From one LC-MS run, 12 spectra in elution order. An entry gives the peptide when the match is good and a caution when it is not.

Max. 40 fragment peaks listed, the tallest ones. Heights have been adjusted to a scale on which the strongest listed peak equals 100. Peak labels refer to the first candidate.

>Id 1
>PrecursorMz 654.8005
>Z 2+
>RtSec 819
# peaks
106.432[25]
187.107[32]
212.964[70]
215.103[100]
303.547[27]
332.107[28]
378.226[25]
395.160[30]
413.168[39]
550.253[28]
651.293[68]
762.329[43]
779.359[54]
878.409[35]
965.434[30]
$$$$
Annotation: 550.253 y(5), 651.293 y(6) +T, 779.359 y(7) +Q, 878.409 y(8) +V, 215.103 b(2) +VD, 762.329 y(7)-NH3, 413.168 b(4)-H2O, 187.107 a(2), 332.107 internal DES
Top candidate: VDESVQTSSNN(+0.98)K
Estimated confidence: 55%
Could also be: VDESVQTSSN(+0.98)NK, probability 35%
The doubt is over which residue is modified.

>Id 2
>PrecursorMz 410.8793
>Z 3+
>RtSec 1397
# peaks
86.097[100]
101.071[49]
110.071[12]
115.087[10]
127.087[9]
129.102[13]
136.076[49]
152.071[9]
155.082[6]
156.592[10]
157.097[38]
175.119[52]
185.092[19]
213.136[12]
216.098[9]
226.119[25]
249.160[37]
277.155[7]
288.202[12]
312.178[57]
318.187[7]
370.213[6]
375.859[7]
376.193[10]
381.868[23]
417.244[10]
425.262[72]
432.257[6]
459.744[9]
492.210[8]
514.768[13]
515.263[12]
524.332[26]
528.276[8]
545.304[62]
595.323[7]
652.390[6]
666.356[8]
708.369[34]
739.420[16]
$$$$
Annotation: none made
Top candidate: no peptide assigned

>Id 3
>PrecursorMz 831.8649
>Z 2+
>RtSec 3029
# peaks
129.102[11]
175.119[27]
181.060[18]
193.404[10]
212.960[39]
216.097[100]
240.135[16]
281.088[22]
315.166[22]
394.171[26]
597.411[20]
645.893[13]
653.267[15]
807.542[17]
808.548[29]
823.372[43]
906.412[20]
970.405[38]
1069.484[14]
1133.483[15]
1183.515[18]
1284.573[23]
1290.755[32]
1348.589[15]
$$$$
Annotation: 175.119 y(1) +R, 653.267 y(4) +EW(+31.99)M, 823.372 y(6) +GI, 970.405 y(7) +M(+15.99), 1133.483 y(8) +Y, 1348.589 y(10) +TN, 216.097 b(2) +SQ, 315.166 b(3) +V, 906.412 y(7)-CH4SO, 1183.515 y(9)-CH4SO
Top candidate: SQVTNYM(+15.99)GIEW(+31.99)MR
Estimated confidence: 60%
Could also be: SQVTNYM(+15.99)GIEWM(+31.99)R, probability 30%
The doubt is over which residue is modified.

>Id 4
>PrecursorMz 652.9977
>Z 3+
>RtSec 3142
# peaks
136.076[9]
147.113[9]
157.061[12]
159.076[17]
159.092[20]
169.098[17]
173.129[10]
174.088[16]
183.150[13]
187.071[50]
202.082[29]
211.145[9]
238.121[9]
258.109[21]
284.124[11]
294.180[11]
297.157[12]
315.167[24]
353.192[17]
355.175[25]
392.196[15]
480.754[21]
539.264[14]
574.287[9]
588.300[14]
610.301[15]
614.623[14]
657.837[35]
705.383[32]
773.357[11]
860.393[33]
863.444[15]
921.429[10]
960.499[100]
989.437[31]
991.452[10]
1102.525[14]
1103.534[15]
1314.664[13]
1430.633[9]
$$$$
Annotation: 705.383 y(6), 353.192 y(6)++, 863.444 y(8) +SA, 960.499 y(9) +P, 480.754 y(9)++, 1314.664 y(12) +PAW, 657.837 y(12)++, 187.071 b(2) +DA, 258.109 b(3) +A, 159.076 a(2), 169.098 internal PA, 183.150 internal PI-CO, 211.145 internal PI, 355.175 internal PAW, 539.264 internal PAWPS, 610.301 internal PAWPSA, 159.092 imm. W
Top candidate: DAASSPIPAWPSAPPHQAR as its M+1 isotope
Estimated confidence: 90%
Could also be: none
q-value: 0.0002

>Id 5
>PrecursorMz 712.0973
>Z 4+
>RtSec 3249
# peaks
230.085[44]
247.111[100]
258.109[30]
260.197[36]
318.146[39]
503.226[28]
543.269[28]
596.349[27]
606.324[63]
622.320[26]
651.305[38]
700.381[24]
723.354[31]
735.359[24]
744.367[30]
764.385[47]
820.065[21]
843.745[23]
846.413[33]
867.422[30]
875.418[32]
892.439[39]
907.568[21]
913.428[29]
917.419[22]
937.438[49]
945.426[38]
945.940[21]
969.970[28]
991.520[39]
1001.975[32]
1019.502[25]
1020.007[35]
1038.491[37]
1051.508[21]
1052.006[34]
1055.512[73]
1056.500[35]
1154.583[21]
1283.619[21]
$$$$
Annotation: 260.197 y(2) +IK, 651.305 y(5) +M(+15.99)DE, 764.385 y(6) +I, 892.439 y(7) +Q, 1055.512 y(8) +Y, 1154.583 y(9) +V, 1283.619 y(10) +E, 846.413 b(16)++, 875.418 y(7)-NH3, 1038.491 y(8)-NH3
Top candidate: VMAAGGLQVLGHM(+31.99)HQEVYQIM(+15.99)DEIK
Estimated confidence: 40%
Could also be: none

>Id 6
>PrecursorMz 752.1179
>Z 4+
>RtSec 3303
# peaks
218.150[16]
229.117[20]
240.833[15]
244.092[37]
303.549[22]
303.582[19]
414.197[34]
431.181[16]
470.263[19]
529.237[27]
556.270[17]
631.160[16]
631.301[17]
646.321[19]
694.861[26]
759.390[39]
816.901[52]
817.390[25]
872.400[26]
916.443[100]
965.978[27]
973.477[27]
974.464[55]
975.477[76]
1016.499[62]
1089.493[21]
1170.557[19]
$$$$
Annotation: 218.150 y(2) +AK, 694.861 y(13)++, 759.390 y(14)++ +E, 816.901 y(15)++ +D, 916.443 y(17)++ +AQ, 965.978 y(18)++ +V, 1016.499 y(19)++ +T, 431.181 b(8)++, 529.237 b(10)-H2O++, 1170.557 b(22)-H2O++, 244.092 internal QD, 414.197 internal VAQD
Top candidate: DDKGTEQSITVAQDEGIRPN(+0.98)TTMEGLAK
Estimated confidence: 75%
Could also be: none

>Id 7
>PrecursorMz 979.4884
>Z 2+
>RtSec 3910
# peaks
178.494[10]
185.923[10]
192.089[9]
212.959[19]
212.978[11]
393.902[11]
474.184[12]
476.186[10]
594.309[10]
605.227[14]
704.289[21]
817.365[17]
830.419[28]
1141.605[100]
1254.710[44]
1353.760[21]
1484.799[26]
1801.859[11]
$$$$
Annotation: 830.419 y(7), 1141.605 y(10) +PTI, 1254.710 y(11) +L, 1353.760 y(12) +V, 1484.799 y(13) +M, 474.184 b(5), 605.227 b(6) +M, 704.289 b(7) +V, 817.365 b(8) +L
Top candidate: N(+0.98)GDSVMVLPTIPEEEAKK
Estimated confidence: 85%
Could also be: none
Error: -4.7 ppm
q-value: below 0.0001

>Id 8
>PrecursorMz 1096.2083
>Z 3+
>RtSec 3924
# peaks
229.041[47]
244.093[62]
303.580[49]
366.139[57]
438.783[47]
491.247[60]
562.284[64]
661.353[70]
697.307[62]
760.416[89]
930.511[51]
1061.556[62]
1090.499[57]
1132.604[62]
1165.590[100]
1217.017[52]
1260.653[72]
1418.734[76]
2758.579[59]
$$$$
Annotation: 491.247 y(5), 562.284 y(6) +A, 661.353 y(7) +V, 760.416 y(8) +V, 930.511 y(10) +AV, 1061.556 y(11) +M, 1132.604 y(12) +A, 1260.653 y(14) +GA, 1418.734 y(16) +AS, 1165.590 y(24)++, 697.307 b(6)-NH3, 244.093 internal NE
Top candidate: EVELNELEPEKQPM(+15.99)NAASGAAMAVVVAGGTEK as its M+1 isotope
Estimated confidence: 75%
Could also be: EVELN(+0.98)ELEPEKQPM(+15.99)NAASGAAMAVVVAGGTEK, probability 10%
The extra dalton could be deamidation or an isotope peak.

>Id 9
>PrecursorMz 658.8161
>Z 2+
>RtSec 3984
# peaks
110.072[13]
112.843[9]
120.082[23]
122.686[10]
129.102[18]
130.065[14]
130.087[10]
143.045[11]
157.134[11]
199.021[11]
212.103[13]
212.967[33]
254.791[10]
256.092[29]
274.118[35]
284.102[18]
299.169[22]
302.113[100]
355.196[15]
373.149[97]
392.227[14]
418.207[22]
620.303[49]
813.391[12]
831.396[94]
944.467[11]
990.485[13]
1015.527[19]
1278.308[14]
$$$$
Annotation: 620.303 y(5), 831.396 y(7) +PN, 1015.527 y(9) +AL, 302.113 b(2) +DW, 373.149 b(3) +A, 129.102 y(1)-H2O, 130.087 y(1)-NH3, 418.207 y(3)-H2O, 813.391 y(7)-H2O, 284.102 b(2)-H2O, 274.118 a(2), 212.103 internal PN
Top candidate: DWALPNPSW(+15.99)SK
Estimated confidence: 35%
Could also be: none

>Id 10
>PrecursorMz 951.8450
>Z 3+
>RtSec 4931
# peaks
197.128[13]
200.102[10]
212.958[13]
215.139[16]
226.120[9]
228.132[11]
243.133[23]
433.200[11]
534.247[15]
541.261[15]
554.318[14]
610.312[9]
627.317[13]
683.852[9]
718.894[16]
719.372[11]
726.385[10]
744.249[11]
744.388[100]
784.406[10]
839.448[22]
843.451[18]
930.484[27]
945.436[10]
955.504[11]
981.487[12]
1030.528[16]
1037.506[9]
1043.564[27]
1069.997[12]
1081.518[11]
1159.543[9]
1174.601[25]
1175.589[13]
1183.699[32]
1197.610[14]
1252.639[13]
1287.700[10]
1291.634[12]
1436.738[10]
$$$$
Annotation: 433.200 y(4), 534.247 y(5) +T, 744.388 y(7) +PL, 843.451 y(8) +V, 930.484 y(9) +S, 1043.564 y(10) +L, 1174.601 y(11) +M, 1287.700 y(12) +L, 243.133 b(2) +EI, 955.504 b(8), 1252.639 b(11) +PEA, 1436.738 b(13) +LA, 718.894 b(13)++, 839.448 b(15)++ +QL, 726.385 y(7)-H2O, 1175.589 y(22)-NH3++, 215.139 a(2), 197.128 internal VP, 200.102 internal AQ, 228.132 internal VQ, 541.261 internal PLTND, 610.312 internal PEALAQ
Top candidate: EIIEVQKDPEALAQLMLSVPLTNDGK as its M+2 isotope
Estimated confidence: 90%
Could also be: none
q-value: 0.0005

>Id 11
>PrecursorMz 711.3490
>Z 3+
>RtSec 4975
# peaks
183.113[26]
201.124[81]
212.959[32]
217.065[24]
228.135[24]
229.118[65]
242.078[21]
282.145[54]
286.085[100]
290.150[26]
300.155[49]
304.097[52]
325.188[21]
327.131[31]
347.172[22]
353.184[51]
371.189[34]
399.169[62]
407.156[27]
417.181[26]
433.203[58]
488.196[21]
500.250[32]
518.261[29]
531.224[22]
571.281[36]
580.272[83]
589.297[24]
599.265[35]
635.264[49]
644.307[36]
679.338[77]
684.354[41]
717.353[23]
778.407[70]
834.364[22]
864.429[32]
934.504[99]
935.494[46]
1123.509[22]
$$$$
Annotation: 433.203 y(4), 580.272 y(5) +F, 679.338 y(6) +V, 778.407 y(7) +V, 934.504 y(9) +GV, 217.065 b(2) +(+27.99)-GM, 304.097 b(3) +S, 417.181 b(4) +L, 531.224 b(5) +N, 644.307 b(6) +L, 286.085 b(3)-H2O, 399.169 b(4)-H2O, 183.113 internal SL-H2O, 201.124 internal SL, 228.135 internal LN, 327.131 internal PDN
Top candidate: (+27.99)-GMSLNLEPDNVGVVVFGNDK
Estimated confidence: 90%
Could also be: none
Error: -0.2 ppm
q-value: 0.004

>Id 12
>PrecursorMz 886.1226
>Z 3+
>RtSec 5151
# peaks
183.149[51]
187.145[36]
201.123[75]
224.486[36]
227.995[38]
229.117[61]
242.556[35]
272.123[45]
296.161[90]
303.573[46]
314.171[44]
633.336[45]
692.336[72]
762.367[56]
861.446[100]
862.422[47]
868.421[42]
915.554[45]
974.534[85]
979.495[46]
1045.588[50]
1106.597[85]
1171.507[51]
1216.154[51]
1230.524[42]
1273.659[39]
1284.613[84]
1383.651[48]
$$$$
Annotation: 633.336 y(5), 762.367 y(6) +E, 861.446 y(7) +V, 974.534 y(8) +I, 1045.588 y(9) +A, 1273.659 y(11) +VE, 868.421 b(9), 1171.507 b(12) +STD, 1284.613 b(13) +L, 1383.651 b(14) +V, 692.336 b(14)++, 201.123 internal DL-CO, 229.117 internal DL, 296.161 internal EAI-H2O, 314.171 internal EAI
Top candidate: STDAASVVHSTDLVVEAIVENLQMK
Estimated confidence: 90%
Could also be: none
Error: +1.3 ppm
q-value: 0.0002

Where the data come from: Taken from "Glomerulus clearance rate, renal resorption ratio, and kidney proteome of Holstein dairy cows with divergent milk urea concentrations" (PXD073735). The biological source of the sample is Bos taurus. Conditions of this sample: strain: German Holstein; material: kidney cortex and medulla; medium: total mixed ration, 15% crude protein. Proteolytic enzyme: trypsin. The measurements were made on Q Exactive HF.